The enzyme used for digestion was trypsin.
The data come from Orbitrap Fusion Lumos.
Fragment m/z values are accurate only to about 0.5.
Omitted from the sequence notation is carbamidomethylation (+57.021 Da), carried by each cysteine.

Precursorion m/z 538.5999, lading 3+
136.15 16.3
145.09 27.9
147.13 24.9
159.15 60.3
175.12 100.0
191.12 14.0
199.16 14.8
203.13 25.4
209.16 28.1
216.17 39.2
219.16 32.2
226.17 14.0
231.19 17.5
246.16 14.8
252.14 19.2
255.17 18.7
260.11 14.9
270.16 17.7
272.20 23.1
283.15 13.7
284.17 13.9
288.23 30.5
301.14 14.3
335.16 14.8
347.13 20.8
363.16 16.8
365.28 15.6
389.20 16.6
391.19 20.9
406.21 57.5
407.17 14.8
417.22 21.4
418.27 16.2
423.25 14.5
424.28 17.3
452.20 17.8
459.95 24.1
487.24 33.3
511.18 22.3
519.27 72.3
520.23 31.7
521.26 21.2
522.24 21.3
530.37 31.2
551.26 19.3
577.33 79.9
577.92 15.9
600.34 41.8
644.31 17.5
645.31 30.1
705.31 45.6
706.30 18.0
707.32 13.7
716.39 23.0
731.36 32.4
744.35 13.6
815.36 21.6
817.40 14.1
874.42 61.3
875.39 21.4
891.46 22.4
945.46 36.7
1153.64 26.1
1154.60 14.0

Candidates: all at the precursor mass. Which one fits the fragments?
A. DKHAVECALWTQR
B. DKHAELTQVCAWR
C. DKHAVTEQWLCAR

C fits best. For the b and y ions, the match counts are 5 for A, 5 for B and 13 for C.

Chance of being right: 99%
Ions assigned:
175.12,y1
519.27,y4
159.15,imm. W
406.21,y3
705.31,y5
216.17,a2
520.23,y4 M+1
891.46,b8-H2O
417.22,y6^2
391.19,b7^2
551.26,b5
706.30,y5 M+1
452.20,b4
424.28,a4
363.16,b3-H2O
389.20,y3-NH3
260.11,y4^2
246.16,y2
407.17,y3 M+1
191.12,b3^2
226.17,b2-H2O